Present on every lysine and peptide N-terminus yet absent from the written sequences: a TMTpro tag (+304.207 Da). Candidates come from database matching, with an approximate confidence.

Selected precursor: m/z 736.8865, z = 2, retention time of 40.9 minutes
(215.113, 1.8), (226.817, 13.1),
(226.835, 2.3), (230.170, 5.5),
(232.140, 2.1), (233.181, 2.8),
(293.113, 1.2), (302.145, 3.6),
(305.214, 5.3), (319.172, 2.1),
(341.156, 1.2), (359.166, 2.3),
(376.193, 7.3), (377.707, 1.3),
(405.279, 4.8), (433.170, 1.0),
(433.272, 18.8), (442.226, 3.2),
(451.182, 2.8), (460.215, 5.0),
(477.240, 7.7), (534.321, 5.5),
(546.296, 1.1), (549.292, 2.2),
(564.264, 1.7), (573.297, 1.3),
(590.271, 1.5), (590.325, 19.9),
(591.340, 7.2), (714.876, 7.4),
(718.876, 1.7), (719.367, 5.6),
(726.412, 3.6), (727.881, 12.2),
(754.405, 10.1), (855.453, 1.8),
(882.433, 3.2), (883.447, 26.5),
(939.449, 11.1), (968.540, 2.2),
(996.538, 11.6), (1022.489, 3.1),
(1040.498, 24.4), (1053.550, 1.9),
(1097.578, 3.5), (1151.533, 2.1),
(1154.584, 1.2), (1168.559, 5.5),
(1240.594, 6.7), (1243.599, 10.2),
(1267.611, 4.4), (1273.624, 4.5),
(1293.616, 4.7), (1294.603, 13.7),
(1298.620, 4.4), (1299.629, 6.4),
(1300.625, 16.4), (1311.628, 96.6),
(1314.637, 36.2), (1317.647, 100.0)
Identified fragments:
y2: 232.140
y3: 319.172
y4: 376.193
y5: 477.240
y6: 590.325
y7: 719.367
y8: 882.433
y9: 939.449
y10: 1040.498
b1: 433.272
b2: 534.321
b3: 591.340
b4: 754.405
b5: 883.447
b6: 996.538
b7: 1097.578
y2-NH3: 215.113
y3-NH3: 302.145
y4-NH3: 359.166
y5-NH3: 460.215
y6-NH3: 573.297
y10-H2O: 1022.489
a1: 405.279
a4: 726.412
a5: 855.453
a6: 968.540
precursor-H2O^2+: 727.881
internal TGYE: 451.182
cleaved tag: 305.214
Leading candidate: QTGYEITGSGR (confidence 99%)
Formula: C56[13C]7H102N16[15N]2O22
Intensity explained: 37%
Cleavages seen: 9 of 10
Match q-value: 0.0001
Measured neutral mass: 1471.758 Da
Order not shown by the fragments: G10-R11

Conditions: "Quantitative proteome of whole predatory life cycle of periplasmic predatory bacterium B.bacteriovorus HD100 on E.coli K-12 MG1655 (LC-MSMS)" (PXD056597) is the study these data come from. The biological material was derived from Bdellovibrio bacteriovorus HD100. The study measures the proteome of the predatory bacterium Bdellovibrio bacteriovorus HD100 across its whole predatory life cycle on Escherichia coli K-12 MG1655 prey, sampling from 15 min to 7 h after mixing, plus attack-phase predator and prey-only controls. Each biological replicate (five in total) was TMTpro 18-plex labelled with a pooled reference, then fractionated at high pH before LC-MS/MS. The digest was prepared with trypsin. Spectrometer: Orbitrap Fusion Lumos.